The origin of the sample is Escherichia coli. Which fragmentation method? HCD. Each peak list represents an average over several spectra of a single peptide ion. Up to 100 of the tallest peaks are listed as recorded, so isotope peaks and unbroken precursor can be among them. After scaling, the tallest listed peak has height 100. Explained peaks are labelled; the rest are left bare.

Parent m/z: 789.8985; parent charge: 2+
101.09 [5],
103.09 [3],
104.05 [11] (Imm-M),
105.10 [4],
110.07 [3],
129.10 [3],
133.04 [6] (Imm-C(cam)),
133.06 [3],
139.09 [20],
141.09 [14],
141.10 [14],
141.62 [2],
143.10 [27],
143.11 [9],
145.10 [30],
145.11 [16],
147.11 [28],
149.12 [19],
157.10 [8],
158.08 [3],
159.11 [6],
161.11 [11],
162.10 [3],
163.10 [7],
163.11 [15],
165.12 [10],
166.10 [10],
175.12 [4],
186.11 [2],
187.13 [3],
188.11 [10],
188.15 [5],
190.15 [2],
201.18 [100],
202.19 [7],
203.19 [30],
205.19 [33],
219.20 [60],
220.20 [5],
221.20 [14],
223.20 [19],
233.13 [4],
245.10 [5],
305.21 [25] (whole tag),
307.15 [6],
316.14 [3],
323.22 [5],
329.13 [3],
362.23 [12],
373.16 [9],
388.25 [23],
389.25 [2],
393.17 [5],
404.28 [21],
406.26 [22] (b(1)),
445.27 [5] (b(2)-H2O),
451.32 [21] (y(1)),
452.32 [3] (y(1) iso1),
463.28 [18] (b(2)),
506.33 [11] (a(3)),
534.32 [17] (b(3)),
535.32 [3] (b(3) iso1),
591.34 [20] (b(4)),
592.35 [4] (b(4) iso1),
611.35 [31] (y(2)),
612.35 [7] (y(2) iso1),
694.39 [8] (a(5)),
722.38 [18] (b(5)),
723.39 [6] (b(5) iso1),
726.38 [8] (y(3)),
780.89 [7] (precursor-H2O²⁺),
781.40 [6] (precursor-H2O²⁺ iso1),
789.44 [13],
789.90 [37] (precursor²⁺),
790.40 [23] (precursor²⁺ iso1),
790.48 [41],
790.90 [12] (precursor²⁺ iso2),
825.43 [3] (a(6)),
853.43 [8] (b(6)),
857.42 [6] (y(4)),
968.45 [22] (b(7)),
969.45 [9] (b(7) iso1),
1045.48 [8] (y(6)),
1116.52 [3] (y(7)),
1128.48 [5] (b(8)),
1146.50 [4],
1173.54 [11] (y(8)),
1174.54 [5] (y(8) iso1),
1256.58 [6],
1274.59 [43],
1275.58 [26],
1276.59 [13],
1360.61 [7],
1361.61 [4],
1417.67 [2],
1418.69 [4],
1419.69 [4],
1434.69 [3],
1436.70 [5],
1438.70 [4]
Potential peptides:
  (itraq8)-TGAGMMDC(cam)K(itraq8) (99%)
PTMs: an iTRAQ 8-plex tag on the N-terminus, carbamidomethylation on C8 and an iTRAQ 8-plex tag on K9
Molecular formula: C50[13C]14H111N17[15N]2O20S3
Theoretical neutral mass: 1577.7825 Da
Backbone bonds with an ion: 8 of 8
Protein: Elongation factor Ts (tsf, P0A6P1)
Taxon: Escherichia coli